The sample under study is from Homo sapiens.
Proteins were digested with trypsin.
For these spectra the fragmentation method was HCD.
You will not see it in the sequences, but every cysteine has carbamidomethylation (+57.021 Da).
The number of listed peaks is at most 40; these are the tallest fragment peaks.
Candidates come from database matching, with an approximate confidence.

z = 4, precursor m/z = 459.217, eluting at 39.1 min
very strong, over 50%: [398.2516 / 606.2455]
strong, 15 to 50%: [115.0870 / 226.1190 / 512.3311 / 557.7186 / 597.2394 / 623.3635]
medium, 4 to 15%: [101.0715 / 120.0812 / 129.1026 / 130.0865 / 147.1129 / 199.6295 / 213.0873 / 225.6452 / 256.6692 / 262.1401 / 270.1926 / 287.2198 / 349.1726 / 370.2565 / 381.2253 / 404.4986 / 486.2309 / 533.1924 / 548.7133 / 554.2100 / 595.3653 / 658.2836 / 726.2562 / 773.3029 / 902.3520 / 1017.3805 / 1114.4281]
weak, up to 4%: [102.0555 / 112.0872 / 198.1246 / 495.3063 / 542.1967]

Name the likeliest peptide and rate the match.
RIQPQPPDEDGDHSDK (0.99)

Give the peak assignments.
imm(Q) 101.0715; imm(E) 102.0555; imm(R-NH3) 112.0872; y1-H2O 129.1026; y1-NH3 130.0865; y1 147.1129; internal QP-CO 198.1246; b3^2 199.6295; internal PD 213.0873; internal QP 226.1190; y2 262.1401; b2 270.1926; y3 349.1726; a3 370.2565; b3-NH3 381.2253; b3 398.2516; y11^3 404.4986; y4 486.2309; b4 495.3063; y10-H2O^2 548.7133; internal PPDED 554.2100; y10^2 557.7186; a5 595.3653; y11-H2O^2 597.2394; y11^2 606.2455; b5 623.3635; y6 658.2836; y7 773.3029; y8 902.3520; y9 1017.3805; y10 1114.4281